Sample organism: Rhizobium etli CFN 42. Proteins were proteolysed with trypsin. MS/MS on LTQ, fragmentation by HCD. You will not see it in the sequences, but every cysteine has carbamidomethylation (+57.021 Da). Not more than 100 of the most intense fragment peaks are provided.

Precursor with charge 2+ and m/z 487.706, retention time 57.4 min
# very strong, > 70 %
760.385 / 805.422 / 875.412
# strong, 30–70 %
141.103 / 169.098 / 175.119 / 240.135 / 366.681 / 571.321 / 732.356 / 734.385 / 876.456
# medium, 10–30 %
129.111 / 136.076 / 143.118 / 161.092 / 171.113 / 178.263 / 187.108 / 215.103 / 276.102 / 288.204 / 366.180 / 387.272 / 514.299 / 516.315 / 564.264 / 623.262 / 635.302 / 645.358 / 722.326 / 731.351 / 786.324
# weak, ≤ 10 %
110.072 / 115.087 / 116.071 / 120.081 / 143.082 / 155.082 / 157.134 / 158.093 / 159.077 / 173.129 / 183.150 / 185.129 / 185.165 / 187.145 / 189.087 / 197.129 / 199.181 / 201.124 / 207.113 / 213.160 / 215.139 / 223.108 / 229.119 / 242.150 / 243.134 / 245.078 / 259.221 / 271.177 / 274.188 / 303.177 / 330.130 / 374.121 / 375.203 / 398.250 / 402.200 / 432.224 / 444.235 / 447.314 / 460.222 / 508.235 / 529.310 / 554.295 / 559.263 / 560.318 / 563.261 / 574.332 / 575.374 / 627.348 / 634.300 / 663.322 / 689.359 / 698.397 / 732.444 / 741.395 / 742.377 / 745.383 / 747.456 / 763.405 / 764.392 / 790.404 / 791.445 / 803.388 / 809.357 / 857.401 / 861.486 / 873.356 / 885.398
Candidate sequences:
#1 TSYDWM[Oxidation]R, probable, 90%
Elemental formula: C42H59N11O14S
Calculated mass: 973.3964 Da
Bonds covered: 5 of 6
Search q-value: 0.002
From protein: Plasmid partitioning protein RepAf2 (repAf2, Q2JZ81)
Location: 304-310
Observed mass: 973.397 Da
What each peak is: Y immonium (136.076), y1-NH3 (158.093), a2 (161.092), y1 (175.119), b2 (189.087), y3-CH4SO (444.235), y3 (508.235), y4-CH4SO (559.263), y4 (623.262), y5-CH4SO (722.326), y5 (786.324), y6-CH4SO (809.357), y6 (873.356)